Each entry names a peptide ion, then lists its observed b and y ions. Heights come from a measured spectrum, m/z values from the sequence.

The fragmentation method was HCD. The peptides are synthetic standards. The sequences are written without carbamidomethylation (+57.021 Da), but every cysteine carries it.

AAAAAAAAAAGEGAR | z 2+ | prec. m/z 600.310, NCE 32
143.08,27 b2
175.12,22 y1
214.12,82 b3
285.16,79 b4
303.18,15 y3
356.19,64 b5
427.23,52 b6
489.24,32 y5
498.27,29 b7
560.28,43 y6
569.30,31 b8
631.32,53 y7
640.34,10 b9
702.35,83 y8
773.39,100 y9
844.43,90 y10
915.46,69 y11
986.50,20 y12

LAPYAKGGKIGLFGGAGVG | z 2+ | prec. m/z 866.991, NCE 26
175.11,1 y2
185.13,5 b2
232.13,1 y3
282.18,2 b3
303.17,1 y4
360.19,1 y5
445.24,3 b4
488.28,3 y11²⁺
516.28,8 b5
528.81,1 b11²⁺
564.28,4 y7
609.35,1 y14²⁺
644.38,2 b6
644.87,4 y15²⁺
658.89,1 b13²⁺
677.36,1 y8
701.40,2 b7
715.91,1 b15²⁺
726.40,2 y16²⁺
734.38,2 y9
751.43,4 b16²⁺
758.42,1 b8
774.93,100 y17²⁺
779.94,6 b17²⁺
810.45,10 y18²⁺
829.47,14 b18²⁺
847.47,2 y10
886.51,2 b9
975.56,1 y11
999.60,3 b10
1032.58,3 y12
1056.62,1 b11
1089.61,17 y13
1169.70,4 b12
1217.70,9 y14
1288.74,7 y15
1316.77,4 b13
1373.79,1 b14
1451.80,2 y16
1548.85,3 y17

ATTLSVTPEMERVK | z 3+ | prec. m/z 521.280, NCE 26
147.11,5 y1
173.09,21 b2
201.64,1 y3²⁺
246.18,1 y2
274.14,3 b3
331.69,3 y5²⁺
387.22,1 b4
402.28,2 y3
444.73,42 y7²⁺
474.26,1 b5
495.26,27 y8²⁺
531.32,3 y4
544.79,14 y9²⁺
588.31,100 y10²⁺
644.85,52 y11²⁺
662.37,8 y5
674.37,2 b7
695.37,79 y12²⁺
745.90,7 y13²⁺
791.41,4 y6
888.46,46 y7
989.51,14 y8
1088.58,2 y9
1175.61,7 y10

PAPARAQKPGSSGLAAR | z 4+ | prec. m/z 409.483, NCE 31
169.10,27 b2
175.12,15 y1
246.16,7 y2
317.19,31 y3
331.19,1 y7²⁺
383.54,2 b12³⁺
408.22,28 y9²⁺
410.74,2 b8²⁺
430.28,10 y4
457.26,3 y14³⁺
472.27,4 y10²⁺
487.30,29 y5
489.61,100 y15³⁺
513.29,48 y16³⁺
531.30,6 b11²⁺
574.33,13 y6
603.32,2 b13²⁺
661.36,8 y7
685.39,3 y14²⁺
718.38,15 y8
733.91,2 y15²⁺
815.44,15 y9

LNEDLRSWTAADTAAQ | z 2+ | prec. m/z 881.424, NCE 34
147.08,100 y1
218.11,67 y2
228.13,22 b2
289.15,8 y3
357.18,5 b3
390.20,4 y4
472.20,6 b4
507.75,2 b8²⁺
558.28,5 b9²⁺
585.29,7 b5
593.80,5 b10²⁺
629.31,5 b11²⁺
647.30,1 y7
686.83,6 b12²⁺
737.35,4 b13²⁺
741.39,17 b6
828.42,8 b7
1014.50,15 b8
1115.55,20 b9
1177.56,3 y11
1186.59,30 b10
1257.62,24 b11
1290.64,4 y12
1372.65,54 b12
1405.67,3 y13
1473.70,10 b13
1534.71,3 y14
1544.73,14 b14
1615.77,11 b15

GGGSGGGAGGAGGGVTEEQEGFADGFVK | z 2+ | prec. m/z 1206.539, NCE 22
147.11,18 y1
246.18,21 y2
393.25,5 y3
430.17,4 b7
450.27,100 y4
501.21,23 b8
558.23,9 b9
565.30,38 y5
615.25,12 b10
636.34,53 y6
686.29,49 b11
743.31,18 b12
783.40,8 y7
800.33,19 b13
840.43,58 y8
857.35,7 b14
956.42,65 b15
969.47,31 y9
991.96,9 y21²⁺
1020.47,31 y22²⁺
1048.98,23 y23²⁺
1057.47,16 b16
1077.49,32 y24²⁺
1097.53,34 y10
1121.01,16 y25²⁺
1149.52,29 y26²⁺
1186.51,32 b17
1226.57,39 y11
1315.55,25 b18
1355.61,25 y12
1443.61,15 b19
1456.66,54 y13
1572.65,23 b20
1612.75,18 y15
1629.67,5 b21
1669.77,16 y16
1726.79,35 y17
1776.74,15 b22
1797.83,11 y18
1847.78,10 b23
1854.85,8 y19
1911.87,20 y20
1962.81,23 b24
1982.91,4 y21

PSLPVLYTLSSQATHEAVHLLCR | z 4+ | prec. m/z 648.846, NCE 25
185.09,13 b2
298.18,19 b3
349.69,4 y5²⁺
448.23,5 y3
494.30,5 b5
507.92,4 y13³⁺
536.94,7 y14³⁺
561.32,6 y4
574.63,4 y15³⁺
607.38,10 b6
608.31,5 y16³⁺
618.32,7 y10²⁺
653.84,8 y11²⁺
662.67,5 y17³⁺
678.02,5 b19³⁺
698.38,4 y5
700.36,5 y18³⁺
715.72,5 b20³⁺
717.87,8 y12²⁺
733.38,7 y19³⁺
761.38,16 y13²⁺
765.74,100 y20³⁺
770.44,5 b7
803.43,17 y21³⁺
804.90,41 y14²⁺
832.44,9 y22³⁺
861.44,15 y15²⁺
862.95,4 b16²⁺
871.49,4 b8
911.97,15 y16²⁺
993.50,8 y17²⁺
1050.04,5 y18²⁺

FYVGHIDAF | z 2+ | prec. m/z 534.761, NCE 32
166.09,100 y1
237.12,14 y2
311.14,51 b2
416.70,6 b7²⁺
602.29,26 y5
604.29,14 b5
659.31,37 y6
717.37,9 b6
758.38,76 y7
832.40,23 b7
903.44,32 b8
921.45,30 y8

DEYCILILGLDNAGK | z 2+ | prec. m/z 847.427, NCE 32
147.11,16 y1
204.13,9 y2
245.08,57 b2
275.17,9 y3
389.21,28 y4
408.14,31 b3
504.24,21 y5
568.17,13 b4
617.33,8 y6
674.35,77 y7
681.25,8 b5
787.43,75 y8
794.34,10 b6
900.51,53 y9
907.42,5 b7
1013.60,100 y10
1020.51,49 b8
1126.68,23 y11
1286.71,12 y12

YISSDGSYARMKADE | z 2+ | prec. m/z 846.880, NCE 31
148.06,8 y1
277.15,50 b2
364.19,14 b3
564.26,13 y10²⁺
566.25,6 b5
623.27,4 b6
665.29,9 y12²⁺
708.81,58 y13²⁺
710.30,5 b7
715.84,12 b13²⁺
749.36,10 y6
765.35,16 y14²⁺
773.35,24 b14²⁺
820.40,14 y7
983.46,17 y8
1070.49,13 y9
1100.50,7 b10
1127.52,41 y10
1242.54,16 y11
1329.57,25 y12
1416.61,100 y13

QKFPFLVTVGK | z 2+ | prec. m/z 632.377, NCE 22
147.11,3 y1
204.13,12 y2
257.16,16 b2
303.20,3 y3
404.23,50 b3
430.77,6 y8²⁺
503.32,11 y5
504.30,15 y9²⁺
559.32,2 b10²⁺
568.35,8 y10²⁺
616.40,7 y6
761.43,1 b6
763.47,4 y7
860.52,100 y8
1007.59,70 y9
1060.62,2 b9
1117.64,2 b10
1135.69,2 y10

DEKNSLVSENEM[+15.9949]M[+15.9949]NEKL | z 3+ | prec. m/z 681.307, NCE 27
132.10,16 y1
245.08,11 b2
260.20,55 y2
287.63,4 b5²⁺
344.17,18 b6²⁺
373.17,4 b3
389.24,7 y3
393.70,9 b7²⁺
399.18,7 y6²⁺
437.22,11 b8²⁺
463.70,5 y7²⁺
487.21,9 b4
503.28,17 y4
520.72,21 y8²⁺
574.25,31 b5
585.24,6 y9²⁺
623.28,12 b11²⁺
628.76,19 y10²⁺
650.32,20 y5
678.29,4 y11²⁺
687.33,100 b6
786.40,64 b7
797.35,34 y6
873.43,19 b8
891.86,9 b15²⁺
926.40,20 y7
1002.47,10 b9
1040.44,36 y8
1169.48,8 y9
1256.51,14 y10

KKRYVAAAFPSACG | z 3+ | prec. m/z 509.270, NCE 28
129.10,7 b2²⁺
236.07,66 y2
307.11,6 y3
373.74,1 b6²⁺
394.14,1 y4
409.26,1 b7²⁺
444.77,6 b8²⁺
491.19,3 y5
518.31,57 b9²⁺
566.83,12 b10²⁺
610.35,33 b11²⁺
645.87,100 b12²⁺
725.88,2 b13²⁺
817.50,1 b7
888.54,3 b8
1035.61,9 b9

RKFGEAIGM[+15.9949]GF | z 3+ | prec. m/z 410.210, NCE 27
166.09,100 y1
216.64,2 b3²⁺
223.11,56 y2
285.20,3 b2
309.67,4 b5²⁺
345.19,11 b6²⁺
370.14,3 y3
401.73,21 b7²⁺
430.24,85 b8²⁺
432.27,2 b3
489.29,4 b4
503.76,11 b9²⁺
532.27,18 b10²⁺
618.34,8 b5
689.37,16 b6
802.46,14 b7
859.48,21 b8